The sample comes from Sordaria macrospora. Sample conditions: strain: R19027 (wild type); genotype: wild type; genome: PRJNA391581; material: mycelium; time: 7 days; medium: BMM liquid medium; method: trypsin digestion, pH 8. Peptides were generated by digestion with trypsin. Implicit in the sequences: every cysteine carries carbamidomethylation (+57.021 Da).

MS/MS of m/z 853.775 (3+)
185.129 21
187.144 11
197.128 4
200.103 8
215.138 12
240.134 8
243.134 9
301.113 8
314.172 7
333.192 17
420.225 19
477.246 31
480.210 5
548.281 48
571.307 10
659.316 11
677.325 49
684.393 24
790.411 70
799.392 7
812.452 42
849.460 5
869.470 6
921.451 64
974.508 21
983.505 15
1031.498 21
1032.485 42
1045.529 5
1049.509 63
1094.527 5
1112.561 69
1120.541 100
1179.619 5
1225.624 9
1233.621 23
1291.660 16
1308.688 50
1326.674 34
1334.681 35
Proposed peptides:
#1 ALEKELQGNELTLAQMLEAGSWK	very strong
Mods: none; Formula: C112H183N29O37S; Share of listed intensity explained: 92%; Backbone bonds with an ion: 19 of 22; Source protein: Uncharacterized protein (SMACR_03939, A0A8S9A350); Location: 493-515; Measured neutral mass: 2558.303 Da
Explained peaks: 185.13 [b2]; 187.14 [int. LT-CO]; 197.13 [int. LT-H2O]; 200.10 [int. AQ]; 215.14 [int. LT]; 243.13 [int. LE]; 301.11 [int. GNE]; 314.17 [b3]; 333.19 [y2]; 420.23 [y3]; 477.25 [y4]; 548.28 [y5]; 571.31 [b5]; 659.32 [y6-H2O]; 677.33 [y6]; 684.39 [b6]; 790.41 [y7]; 812.45 [b7]; 869.47 [b8]; 921.45 [y8]; 983.51 [b9]; 1031.50 [y9-H2O]; 1032.49 [y9-NH3]; 1049.51 [y9]; 1112.56 [b10]; 1120.54 [y10]; 1225.62 [b11]; 1233.62 [y11]; 1308.69 [b12-H2O]; 1326.67 [b12]; 1334.68 [y12]